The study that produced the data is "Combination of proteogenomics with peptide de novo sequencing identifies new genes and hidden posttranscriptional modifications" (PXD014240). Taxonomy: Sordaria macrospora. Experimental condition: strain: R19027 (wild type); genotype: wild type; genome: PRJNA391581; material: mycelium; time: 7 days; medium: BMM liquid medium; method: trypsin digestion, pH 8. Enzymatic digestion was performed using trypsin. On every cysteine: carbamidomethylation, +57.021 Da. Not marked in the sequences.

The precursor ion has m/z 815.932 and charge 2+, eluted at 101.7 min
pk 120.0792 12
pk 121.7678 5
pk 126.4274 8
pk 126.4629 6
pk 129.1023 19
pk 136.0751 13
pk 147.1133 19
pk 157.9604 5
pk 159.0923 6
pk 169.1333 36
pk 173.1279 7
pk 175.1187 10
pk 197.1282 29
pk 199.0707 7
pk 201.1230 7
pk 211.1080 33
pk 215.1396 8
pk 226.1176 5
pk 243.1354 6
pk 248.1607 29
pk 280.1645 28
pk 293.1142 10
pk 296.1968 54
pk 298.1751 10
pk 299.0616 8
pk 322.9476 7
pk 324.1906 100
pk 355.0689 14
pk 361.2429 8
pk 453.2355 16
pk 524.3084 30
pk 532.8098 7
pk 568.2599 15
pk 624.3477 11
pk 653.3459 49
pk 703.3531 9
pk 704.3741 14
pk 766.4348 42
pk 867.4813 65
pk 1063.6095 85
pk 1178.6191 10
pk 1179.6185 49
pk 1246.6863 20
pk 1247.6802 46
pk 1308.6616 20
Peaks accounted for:
m/z 147.11: y1
m/z 248.16: y2
m/z 361.24: y3
m/z 524.31: y4
m/z 653.35: y5
m/z 766.43: y6
m/z 867.48: y7
m/z 1063.61: y9
m/z 1178.62: y10
m/z 211.11: b2
m/z 324.19: b3
m/z 453.24: b4
m/z 568.26: b5
m/z 129.10: y1-H2O
m/z 296.20: a3
m/z 169.13: int. PV-CO
m/z 173.13: int. VT-CO
m/z 197.13: int. PV
m/z 201.12: int. VT
m/z 215.14: int. TI
m/z 243.14: int. LE
m/z 280.16: int. PVT-H2O
m/z 293.11: int. EY
m/z 298.18: int. PVT
m/z 136.08: immonium Y
Best hit: LN[Ammonia-loss]LEDPVTIEYITK
Estimated confidence: likely, 75%
Neutral mass: 1629.849 Da